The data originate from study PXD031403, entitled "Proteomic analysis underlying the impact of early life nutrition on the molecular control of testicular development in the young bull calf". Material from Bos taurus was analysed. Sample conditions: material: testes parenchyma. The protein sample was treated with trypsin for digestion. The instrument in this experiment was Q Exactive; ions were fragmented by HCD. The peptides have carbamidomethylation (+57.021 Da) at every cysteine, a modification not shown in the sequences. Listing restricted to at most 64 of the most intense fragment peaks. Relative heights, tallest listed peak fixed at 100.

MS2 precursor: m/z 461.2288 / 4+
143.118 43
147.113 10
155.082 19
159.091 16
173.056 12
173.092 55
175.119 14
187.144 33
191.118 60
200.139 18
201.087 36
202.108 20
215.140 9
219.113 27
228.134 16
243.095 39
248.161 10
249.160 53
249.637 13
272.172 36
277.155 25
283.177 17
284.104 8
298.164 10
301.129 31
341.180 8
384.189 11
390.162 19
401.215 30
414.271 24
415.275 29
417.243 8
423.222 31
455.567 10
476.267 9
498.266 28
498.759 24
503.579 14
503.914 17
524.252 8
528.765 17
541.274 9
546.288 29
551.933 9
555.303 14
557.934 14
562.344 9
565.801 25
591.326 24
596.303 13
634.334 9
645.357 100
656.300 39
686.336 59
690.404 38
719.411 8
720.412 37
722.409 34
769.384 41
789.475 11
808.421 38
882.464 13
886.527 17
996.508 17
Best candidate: GLYHSVEWRPSEEPR
Estimated confidence: 0.99
Competing matches: none
Mods: none
Calculated mass: 1840.8856 Da
Precursor mass error: +0.2 ppm
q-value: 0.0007
Precursor neutral mass: 1840.886 Da
Order taken from the database: G1-L2, S5-E7, W8-E12
Peak labels: a2 143.118 | imm W 159.091 | y1 175.119 | y2 272.172 | y3-NH3 384.189 | y3 401.215 | y12³⁺ 503.579 | y12³⁺ M+1 503.914 | b13³⁺ 524.252 | y8²⁺ 528.765 | y13³⁺ 557.934 | y11²⁺ 686.336